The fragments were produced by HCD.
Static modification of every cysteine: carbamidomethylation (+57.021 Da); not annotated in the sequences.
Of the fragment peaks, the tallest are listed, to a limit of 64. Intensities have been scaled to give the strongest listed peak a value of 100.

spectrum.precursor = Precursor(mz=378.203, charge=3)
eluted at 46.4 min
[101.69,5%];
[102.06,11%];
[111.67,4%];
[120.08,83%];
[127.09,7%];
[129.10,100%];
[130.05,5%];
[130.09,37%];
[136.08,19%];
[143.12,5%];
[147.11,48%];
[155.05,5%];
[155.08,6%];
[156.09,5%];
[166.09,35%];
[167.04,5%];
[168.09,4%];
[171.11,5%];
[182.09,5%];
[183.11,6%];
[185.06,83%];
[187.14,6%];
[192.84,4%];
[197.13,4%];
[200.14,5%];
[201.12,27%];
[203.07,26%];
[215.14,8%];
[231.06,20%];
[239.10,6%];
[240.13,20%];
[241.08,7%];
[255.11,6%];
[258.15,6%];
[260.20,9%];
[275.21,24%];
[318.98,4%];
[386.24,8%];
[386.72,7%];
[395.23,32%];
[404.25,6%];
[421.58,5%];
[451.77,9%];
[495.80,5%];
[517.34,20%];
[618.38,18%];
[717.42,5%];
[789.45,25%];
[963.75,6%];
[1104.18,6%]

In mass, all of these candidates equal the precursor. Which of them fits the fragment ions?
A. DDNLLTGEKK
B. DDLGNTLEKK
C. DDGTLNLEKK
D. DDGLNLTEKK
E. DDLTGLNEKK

B, namely DDLGNTLEKK. Compare the matched b and y ions: 5 for A, 9 for B, 6 for C, 6 for D and 7 for E.

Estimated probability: 99%
Fragment matches:
* 102.06 = imm. E
* 129.10 = y1-H2O
* 130.09 = y1-NH3
* 147.11 = y1
* 203.07 = a2
* 231.06 = b2
* 275.21 = y2
* 386.24 = y3-H2O
* 386.72 = y7-NH3 2+
* 395.23 = y7 2+
* 404.25 = y3
* 451.77 = y8 2+
* 517.34 = y4
* 618.38 = y5
* 789.45 = y7